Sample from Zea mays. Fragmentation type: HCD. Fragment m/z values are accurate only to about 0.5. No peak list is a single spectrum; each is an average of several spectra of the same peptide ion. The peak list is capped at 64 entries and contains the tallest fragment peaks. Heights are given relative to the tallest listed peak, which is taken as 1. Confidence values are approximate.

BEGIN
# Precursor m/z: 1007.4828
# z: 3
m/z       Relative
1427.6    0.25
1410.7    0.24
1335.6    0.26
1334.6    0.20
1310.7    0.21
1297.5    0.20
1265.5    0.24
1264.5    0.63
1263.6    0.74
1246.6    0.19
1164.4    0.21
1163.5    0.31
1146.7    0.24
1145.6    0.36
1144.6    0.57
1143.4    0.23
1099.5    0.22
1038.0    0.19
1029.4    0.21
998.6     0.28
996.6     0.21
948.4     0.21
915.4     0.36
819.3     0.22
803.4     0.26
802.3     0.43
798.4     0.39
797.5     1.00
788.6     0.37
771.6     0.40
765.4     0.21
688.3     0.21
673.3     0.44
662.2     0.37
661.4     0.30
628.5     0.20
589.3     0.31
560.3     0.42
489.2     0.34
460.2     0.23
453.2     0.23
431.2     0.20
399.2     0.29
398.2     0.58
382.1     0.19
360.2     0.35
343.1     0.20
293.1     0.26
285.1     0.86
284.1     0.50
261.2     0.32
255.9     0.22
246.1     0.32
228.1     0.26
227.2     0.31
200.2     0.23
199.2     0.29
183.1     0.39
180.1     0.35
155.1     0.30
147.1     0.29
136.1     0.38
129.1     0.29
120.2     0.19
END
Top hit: LM[Oxidation]N[Deamidated]GNNTGPINLGNPGEFTM[Oxidation]LELAENVK (confidence 65%) or LM[Oxidation]NGNN[Deamidated]TGPINLGNPGEFTM[Oxidation]LELAENVK (confidence 20%) or LM[Oxidation]NGN[Deamidated]NTGPINLGNPGEFTM[Oxidation]LELAENVK (confidence 10%)
Positional isomers that this scan does not fully resolve.
Explained peaks for the leading candidate: 797.5 y14(2+), 673.3 y6, 802.3 y7, 560.3 y5, 915.4 y8, 360.2 y3, 489.2 y4, 261.2 b2, 246.1 y2, 1163.5 y10, 129.1 y1-H2O, 147.1 y1, 803.4 y7 iso1, 1427.6 b14, 1143.4 b11, 819.3 b8, 1164.4 y10 iso1, 1310.7 y11, 996.6 y18(2+), 1029.4 b10, 343.1 y3-NH3